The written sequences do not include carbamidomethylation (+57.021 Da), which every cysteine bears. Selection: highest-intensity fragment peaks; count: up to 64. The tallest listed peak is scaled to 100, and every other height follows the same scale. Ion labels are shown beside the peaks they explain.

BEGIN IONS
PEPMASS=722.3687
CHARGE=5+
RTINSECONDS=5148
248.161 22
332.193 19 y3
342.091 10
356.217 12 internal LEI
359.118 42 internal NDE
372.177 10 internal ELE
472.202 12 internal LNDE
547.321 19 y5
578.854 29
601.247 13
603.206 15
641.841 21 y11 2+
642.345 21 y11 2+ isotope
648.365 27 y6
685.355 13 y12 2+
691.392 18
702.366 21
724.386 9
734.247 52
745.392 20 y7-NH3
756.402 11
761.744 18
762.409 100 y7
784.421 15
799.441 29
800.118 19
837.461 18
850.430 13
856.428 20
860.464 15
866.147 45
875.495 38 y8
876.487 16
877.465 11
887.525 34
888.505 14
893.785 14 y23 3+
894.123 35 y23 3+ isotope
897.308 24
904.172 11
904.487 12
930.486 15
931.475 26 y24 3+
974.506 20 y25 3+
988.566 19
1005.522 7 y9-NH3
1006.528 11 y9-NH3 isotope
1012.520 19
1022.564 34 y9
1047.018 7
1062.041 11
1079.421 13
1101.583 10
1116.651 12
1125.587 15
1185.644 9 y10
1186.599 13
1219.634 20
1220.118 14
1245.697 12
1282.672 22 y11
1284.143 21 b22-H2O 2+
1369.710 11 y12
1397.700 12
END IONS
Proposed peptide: TLNDELEIIEGMKFDRGYISPYFINTSKGQK at M+1
Match confidence: 0.85
Other contenders: nothing close
Modified residues: none
Bond coverage: 12 of 30
Source protein: 60 kDa heat shock protein, mitochondrial (HSPD1, P10809)
Organism: Homo sapiens
Precursor neutral mass: 3606.807 Da (M+1 peak)

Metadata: Source species: Homo sapiens. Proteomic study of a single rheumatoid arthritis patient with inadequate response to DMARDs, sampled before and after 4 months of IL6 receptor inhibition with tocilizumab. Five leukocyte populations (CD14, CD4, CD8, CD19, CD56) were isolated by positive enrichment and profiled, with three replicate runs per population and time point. Enzyme used for proteolysis: trypsin. Ions fragmented via HCD.